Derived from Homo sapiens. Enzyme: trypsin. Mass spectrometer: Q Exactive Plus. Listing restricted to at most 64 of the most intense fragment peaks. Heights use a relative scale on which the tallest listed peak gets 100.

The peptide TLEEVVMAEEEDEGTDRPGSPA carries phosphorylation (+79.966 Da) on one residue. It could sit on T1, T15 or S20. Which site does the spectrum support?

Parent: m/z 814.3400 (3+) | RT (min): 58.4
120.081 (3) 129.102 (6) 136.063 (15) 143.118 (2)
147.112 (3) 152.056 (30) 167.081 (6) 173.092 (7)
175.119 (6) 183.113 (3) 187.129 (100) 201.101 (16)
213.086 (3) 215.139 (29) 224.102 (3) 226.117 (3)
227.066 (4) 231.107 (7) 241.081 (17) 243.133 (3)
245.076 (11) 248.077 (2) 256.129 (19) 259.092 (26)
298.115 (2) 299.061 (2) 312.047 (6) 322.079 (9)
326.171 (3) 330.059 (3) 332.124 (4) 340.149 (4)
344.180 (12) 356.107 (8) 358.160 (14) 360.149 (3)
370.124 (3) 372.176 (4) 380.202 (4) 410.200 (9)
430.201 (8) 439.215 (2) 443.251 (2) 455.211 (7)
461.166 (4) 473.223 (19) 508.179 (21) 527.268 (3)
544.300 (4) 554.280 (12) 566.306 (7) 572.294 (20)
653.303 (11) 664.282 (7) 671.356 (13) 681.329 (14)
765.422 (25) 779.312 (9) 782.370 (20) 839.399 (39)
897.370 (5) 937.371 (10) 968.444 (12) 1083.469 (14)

The modification sits at S20, so the peptide is TLEEVVMAEEEDEGTDRPGS[Phospho]PA. The observation of y5+ at 508.179, y6+ at 664.282 and y7+ at 779.312 is consistent with S20 and inconsistent with T15. Compatible with b2+ at 215.139, y5+ at 508.179 and b5+ at 572.294: S20. Not compatible: T1.

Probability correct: 99%
Assignments: y5+ = 508.179, y6+ = 664.282, y7+ = 779.312, y9+ = 937.371, b2+ = 215.139, b3+ = 344.180, b4+ = 473.223, b5+ = 572.294, b6+ = 671.356, y3-H3PO4+ = 256.129, y5-H3PO4+ = 410.200, y6-H3PO4+ = 566.306, y7-H3PO4+ = 681.329, y8-H3PO4+ = 782.370, y9-H3PO4+ = 839.399, y10-H3PO4+ = 968.444, y11-H3PO4+ = 1083.469, b3-H2O+ = 326.171, b4-H2O+ = 455.211, b5-H2O+ = 554.280, a5+ = 544.300, internal ED-H2O = 227.066, internal EE-H2O = 241.081, internal LE = 243.133, internal ED = 245.076, internal EE = 259.092, internal PGS[Phospho] = 322.079, internal MAE = 332.124, internal EEV-H2O = 340.149, internal EEV = 358.160, internal LEE = 372.176, internal GTDR = 430.201, internal MAEE = 461.166